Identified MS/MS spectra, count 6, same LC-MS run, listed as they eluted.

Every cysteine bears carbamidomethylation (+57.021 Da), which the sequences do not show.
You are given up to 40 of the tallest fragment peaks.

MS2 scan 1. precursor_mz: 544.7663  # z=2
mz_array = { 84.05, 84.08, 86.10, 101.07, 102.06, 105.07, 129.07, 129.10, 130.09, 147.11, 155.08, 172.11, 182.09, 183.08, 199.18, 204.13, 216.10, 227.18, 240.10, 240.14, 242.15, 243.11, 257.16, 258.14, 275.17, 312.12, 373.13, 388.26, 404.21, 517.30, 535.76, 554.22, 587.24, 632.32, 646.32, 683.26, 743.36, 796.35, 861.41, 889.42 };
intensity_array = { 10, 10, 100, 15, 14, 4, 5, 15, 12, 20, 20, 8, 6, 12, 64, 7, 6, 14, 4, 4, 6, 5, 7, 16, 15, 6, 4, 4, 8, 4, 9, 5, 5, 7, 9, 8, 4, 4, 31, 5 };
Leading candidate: QAEQDEIQK
Confidence: secure
Molecular formula: C44H73N13O19; Bonds covered: 6 of 8; Protein match: Eukaryotic translation initiation factor 3 subunit A (egl-45, P34339); Measured neutral mass: 1087.518 Da
Annotated peaks: y1 147.11; y2 275.17; y3 388.26; y4 517.30; y5 632.32; y7 889.42; y1-H2O 129.10; y1-NH3 130.09; y2-H2O 257.16; y2-NH3 258.14; y6-NH3 743.36; b2-H2O 182.09; b2-NH3 183.08; b3-NH3 312.12; b5-H2O 554.22; b6-H2O 683.26; b7-H2O 796.35; a1 101.07; a2 172.11; p-H2O++ 535.76; internal-IQ 242.15; internal-EQD 373.13; imm(E-H2O) 84.05; imm(K-NH3) 84.08; imm(L/I) 86.10; imm(E) 102.06

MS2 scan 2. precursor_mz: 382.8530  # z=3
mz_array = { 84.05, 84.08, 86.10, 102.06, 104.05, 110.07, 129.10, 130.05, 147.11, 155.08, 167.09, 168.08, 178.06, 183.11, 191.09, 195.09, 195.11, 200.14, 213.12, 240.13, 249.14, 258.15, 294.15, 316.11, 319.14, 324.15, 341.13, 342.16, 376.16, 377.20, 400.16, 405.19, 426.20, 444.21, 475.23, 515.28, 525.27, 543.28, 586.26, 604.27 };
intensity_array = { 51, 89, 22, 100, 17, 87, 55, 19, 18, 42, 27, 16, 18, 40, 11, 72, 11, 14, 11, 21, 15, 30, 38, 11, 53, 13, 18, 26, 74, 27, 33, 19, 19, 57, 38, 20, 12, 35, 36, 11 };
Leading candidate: KEGEVEVGHY
Confidence: secure
Molecular formula: C50H75N13O18; Bonds covered: 6 of 9; Protein match: RNAi-Induced Longevity (ril-1, O17694); Measured neutral mass: 1145.537 Da
Annotated peaks: y2 319.14; y3 376.16; y4 475.23; y5 604.27; b2 258.15; b4 444.21; b5 543.28; y5-H2O 586.26; b2-H2O 240.13; b4-H2O 426.20; b5-H2O 525.27; a5 515.28; internal-VGH 294.15; internal-EGE 316.11; imm(E-H2O) 84.05; imm(K-NH3) 84.08; imm(E) 102.06; imm(H) 110.07

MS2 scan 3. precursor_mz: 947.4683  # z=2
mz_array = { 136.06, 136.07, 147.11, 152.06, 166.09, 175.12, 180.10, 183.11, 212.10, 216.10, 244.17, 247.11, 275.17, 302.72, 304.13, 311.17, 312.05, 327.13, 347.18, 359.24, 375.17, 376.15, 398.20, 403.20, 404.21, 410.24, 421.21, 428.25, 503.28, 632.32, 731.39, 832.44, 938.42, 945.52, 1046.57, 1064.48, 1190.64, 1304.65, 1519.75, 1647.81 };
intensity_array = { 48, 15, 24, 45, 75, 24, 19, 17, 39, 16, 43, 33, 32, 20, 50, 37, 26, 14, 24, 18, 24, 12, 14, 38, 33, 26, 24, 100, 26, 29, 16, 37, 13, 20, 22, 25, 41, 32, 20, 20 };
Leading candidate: VM[+15.9949]GASQNGSTITVEVEGAK
Confidence: secure
Molecular formula: C77H132N22O31S; Bonds covered: 14 of 18; Protein match: Dihydrolipoyl dehydrogenase, mitochondrial (dld-1, O17953); Measured neutral mass: 1892.922 Da
Annotated peaks: y1 147.11; y3 275.17; y4 404.21; y5 503.28; y6 632.32; y7 731.39; y8 832.44; y9 945.52; y10 1046.57; y12 1190.64; y13 1304.65; y15 1519.75; y17 1647.81; b2 247.11; b3 304.13; b4 375.17; b2-CH4SO 183.11; b4-CH4SO 311.17; b5-CH4SO 398.20; a4 347.18; internal-GAS 216.10

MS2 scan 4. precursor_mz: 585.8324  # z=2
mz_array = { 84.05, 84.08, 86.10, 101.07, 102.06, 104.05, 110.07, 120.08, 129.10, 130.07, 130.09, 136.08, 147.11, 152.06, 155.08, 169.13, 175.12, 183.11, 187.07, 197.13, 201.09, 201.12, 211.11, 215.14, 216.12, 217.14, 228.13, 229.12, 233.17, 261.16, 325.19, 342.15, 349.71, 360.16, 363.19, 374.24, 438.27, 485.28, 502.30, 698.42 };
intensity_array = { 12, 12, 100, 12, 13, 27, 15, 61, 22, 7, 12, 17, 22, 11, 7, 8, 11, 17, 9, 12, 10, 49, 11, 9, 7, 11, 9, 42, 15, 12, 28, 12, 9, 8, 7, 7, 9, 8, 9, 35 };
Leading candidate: EVMLPVQLNK
Confidence: secure
Molecular formula: C52H91N13O15S; Bonds covered: 7 of 9; Protein match: RNA-binding protein Musashi homolog 1 (msi-1, G5EFS2); Measured neutral mass: 1169.650 Da
Annotated peaks: y1 147.11; y2 261.16; y3 374.24; y4 502.30; y6 698.42; y6++ 349.71; b2 229.12; b3 360.16; y1-H2O 129.10; y1-NH3 130.09; b2-H2O 211.11; b3-H2O 342.15; a1 102.06; a2 201.12; internal-PV-CO 169.13; internal-PV 197.13; internal-VQ 228.13; internal-PVQ 325.19; internal-LPVQ 438.27; imm(E-H2O) 84.05; imm(K-NH3) 84.08; imm(L/I) 86.10; imm(Q) 101.07; imm(M) 104.05

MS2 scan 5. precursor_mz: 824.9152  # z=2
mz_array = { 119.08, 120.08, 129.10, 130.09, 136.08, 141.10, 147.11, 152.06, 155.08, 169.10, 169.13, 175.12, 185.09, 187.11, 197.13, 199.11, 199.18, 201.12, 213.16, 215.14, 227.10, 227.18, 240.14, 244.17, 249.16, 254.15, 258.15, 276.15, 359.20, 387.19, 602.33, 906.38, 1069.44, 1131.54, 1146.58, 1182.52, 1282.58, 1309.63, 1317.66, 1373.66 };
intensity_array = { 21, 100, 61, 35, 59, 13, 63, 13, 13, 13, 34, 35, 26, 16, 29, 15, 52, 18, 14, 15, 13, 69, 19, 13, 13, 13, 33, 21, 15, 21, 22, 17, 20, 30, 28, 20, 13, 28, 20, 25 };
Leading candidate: [+42.0106]-AAFNDTLRAEIEEK
Confidence: probable
Molecular formula: C71H113N19O26; Bonds covered: 5 of 13; Protein match: Major sperm protein (C10H11.7, P91035); Measured neutral mass: 1647.816 Da
Annotated peaks: y1 147.11; y2 276.15; y11 1317.66; b2 185.09; b10 1131.54; b12 1373.66; y1-H2O 129.10; y1-NH3 130.09; y2-H2O 258.15; y3-H2O 387.19; imm(F) 120.08

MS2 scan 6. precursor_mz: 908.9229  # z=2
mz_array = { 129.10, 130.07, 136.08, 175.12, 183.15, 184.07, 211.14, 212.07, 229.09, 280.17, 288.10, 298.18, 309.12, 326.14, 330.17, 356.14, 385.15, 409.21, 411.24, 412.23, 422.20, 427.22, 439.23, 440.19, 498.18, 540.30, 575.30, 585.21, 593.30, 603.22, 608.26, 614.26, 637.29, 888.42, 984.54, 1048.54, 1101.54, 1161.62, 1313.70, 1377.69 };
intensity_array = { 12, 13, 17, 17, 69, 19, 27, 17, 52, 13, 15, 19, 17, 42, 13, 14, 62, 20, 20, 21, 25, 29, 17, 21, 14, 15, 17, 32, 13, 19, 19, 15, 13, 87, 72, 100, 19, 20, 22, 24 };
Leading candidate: [-17.0265]-QWSMSINVPTDYHQK
Confidence: probable
Molecular formula: C81H117N21O25S; Bonds covered: 6 of 14; Protein match: K Homology domain-containing protein (vgln-1, Q17832); Measured neutral mass: 1815.831 Da
Annotated peaks: y3 412.23; y4 575.30; y7 888.42; y9 1101.54; b3 385.15; b5 603.22; y1-H2O 129.10; b4-H2O 498.18; b5-H2O 585.21; internal-VPT-H2O 280.17; internal-VPT 298.18; internal-PTDYH 614.26; imm(Y) 136.08
Another precursor seems to contribute: NNPISELPSTGLGM[+15.9949]LEK, charge 2, m/z 908.46; its peaks: b2 229.09; b3 326.14; b4 439.23; y10 1048.54; y11 1161.62; y13 1377.69

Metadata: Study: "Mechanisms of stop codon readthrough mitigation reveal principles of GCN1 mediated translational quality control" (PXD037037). Species in the dataset: Caenorhabditis elegans and Homo sapiens. Enzymatic digestion was performed using trypsin. The mass spectrometer used was Q Exactive HF, with HCD as the fragmentation method.